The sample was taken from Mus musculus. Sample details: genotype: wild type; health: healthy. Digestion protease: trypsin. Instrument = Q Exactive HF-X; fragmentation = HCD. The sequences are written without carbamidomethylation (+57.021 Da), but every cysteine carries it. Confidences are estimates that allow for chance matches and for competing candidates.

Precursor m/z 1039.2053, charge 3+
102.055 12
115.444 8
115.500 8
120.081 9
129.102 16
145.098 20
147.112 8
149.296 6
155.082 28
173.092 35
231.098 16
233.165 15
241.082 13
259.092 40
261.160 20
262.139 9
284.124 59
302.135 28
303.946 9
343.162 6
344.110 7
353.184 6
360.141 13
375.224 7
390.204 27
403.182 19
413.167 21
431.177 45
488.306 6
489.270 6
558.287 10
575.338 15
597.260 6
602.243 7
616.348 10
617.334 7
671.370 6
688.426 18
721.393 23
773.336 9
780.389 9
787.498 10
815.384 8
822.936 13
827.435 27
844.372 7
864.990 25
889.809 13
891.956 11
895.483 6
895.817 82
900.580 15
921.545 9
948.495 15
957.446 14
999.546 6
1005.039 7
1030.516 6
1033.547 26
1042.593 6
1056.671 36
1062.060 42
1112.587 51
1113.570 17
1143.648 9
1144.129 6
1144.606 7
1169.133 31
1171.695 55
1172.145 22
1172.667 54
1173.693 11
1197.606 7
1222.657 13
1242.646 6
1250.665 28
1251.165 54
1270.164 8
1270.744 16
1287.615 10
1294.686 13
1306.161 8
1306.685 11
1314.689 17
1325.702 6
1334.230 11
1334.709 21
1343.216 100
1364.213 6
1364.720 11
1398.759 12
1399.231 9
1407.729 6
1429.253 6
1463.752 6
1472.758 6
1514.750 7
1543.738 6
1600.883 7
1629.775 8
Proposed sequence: ATEEPSGTGSDELIKSDQVN(deam)GVLVLSLLDK
Posterior probability: 99%
Explained intensity: 53%
Bonds covered: 23 of 29
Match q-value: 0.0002
Precursor neutral mass: 3114.594 Da
Fragment assignments:
102.055: Imm-E
129.102: y(1)-H2O
145.098: a(2)
147.112: y(1)
155.082: b(2)-H2O
173.092: b(2)
231.098: internal TE
241.082: internal EE-H2O
259.092: internal EE
262.139: y(2)
284.124: b(3)-H2O
302.135: b(3)
343.162: internal DQV
360.141: internal TEE
375.224: y(3)
403.182: a(4)
413.167: b(4)-H2O
431.177: b(4)
488.306: y(4)
575.338: y(5)
597.260: b(6)-H2O
688.426: y(6)
773.336: b(8)
787.498: y(7)
864.990: y(16)^2+
900.580: y(8)
921.545: y(17)^2+
1042.593: y(19)^2+
1056.671: y(10)
1143.648: y(21)^2+
1171.695: y(11)
1172.145: y(22)^2+
1222.657: y(23)^2+
1242.646: y(24)-NH3^2+
1251.165: y(24)^2+
1270.744: y(12)
1294.686: y(25)^2+
1334.230: y(26)-H2O^2+
1334.709: y(26)-NH3^2+
1343.216: y(26)^2+
1399.231: y(27)-NH3^2+
1407.729: y(27)^2+
1463.752: y(28)-NH3^2+
1600.883: y(15)